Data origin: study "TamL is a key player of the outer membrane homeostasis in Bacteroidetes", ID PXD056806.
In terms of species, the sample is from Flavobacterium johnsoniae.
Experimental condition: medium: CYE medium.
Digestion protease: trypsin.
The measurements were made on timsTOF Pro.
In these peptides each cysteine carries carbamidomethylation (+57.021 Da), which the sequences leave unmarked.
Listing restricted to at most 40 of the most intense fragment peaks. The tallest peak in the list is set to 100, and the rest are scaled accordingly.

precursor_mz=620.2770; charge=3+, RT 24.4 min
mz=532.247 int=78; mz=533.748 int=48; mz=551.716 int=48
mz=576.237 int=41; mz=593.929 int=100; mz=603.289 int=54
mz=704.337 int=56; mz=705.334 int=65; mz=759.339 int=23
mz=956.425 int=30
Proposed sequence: DSNDKETTTYTAPEMR
ID confidence: 60%
Could also be: none in contention
Fragment annotation:
  532.247 y4
  603.289 y5
  704.337 y6
  705.334 y12-H2O 2+